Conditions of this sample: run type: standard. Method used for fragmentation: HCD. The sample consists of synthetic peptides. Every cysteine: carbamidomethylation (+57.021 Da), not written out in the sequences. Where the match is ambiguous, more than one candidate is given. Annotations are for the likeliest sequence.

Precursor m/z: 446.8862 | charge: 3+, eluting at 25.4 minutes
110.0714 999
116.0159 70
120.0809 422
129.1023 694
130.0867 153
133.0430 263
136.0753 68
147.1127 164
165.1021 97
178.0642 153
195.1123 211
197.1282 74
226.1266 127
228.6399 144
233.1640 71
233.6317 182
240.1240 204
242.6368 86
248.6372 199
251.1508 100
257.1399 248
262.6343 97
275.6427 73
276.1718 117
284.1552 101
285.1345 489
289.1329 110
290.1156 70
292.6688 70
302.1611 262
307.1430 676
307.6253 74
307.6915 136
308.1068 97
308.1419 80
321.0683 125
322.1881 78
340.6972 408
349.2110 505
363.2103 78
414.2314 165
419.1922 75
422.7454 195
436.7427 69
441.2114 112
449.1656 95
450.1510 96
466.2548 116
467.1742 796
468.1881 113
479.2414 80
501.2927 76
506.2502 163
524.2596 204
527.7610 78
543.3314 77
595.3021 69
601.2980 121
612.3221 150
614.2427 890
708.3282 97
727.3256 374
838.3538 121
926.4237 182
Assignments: y1 = 147.11, y2 = 307.14, y3 = 467.17, y4 = 614.24, y4++ = 307.63, y5 = 727.33, y7 = 926.42, y8++ = 527.76, y9++ = 601.30, b2 = 285.13, b4++ = 242.64, b5 = 612.32, b6++ = 363.21, b7++ = 436.74, y1-H2O = 129.10, y1-NH3 = 130.09, y2-H2O = 289.13, y2-NH3 = 290.12, y3-H2O = 449.17, y3-NH3 = 450.15, y6-NH3 = 838.35, b4-H2O = 466.25, b4-H2O++ = 233.63, b5-NH3 = 595.30, a2 = 257.14, precursor-NH3+++ = 441.21, internal FK = 276.17, internal FC = 308.11, internal CC = 321.07, imm. H = 110.07, imm. F = 120.08, imm. C(cam) = 133.04
Leading candidate: HFKAQLFCCK
Certainty: confident
Modifications: only the fixed ones | Theoretical neutral mass: 1337.6373 Da | Share of listed intensity explained: 65% | Bonds covered: 9 of 9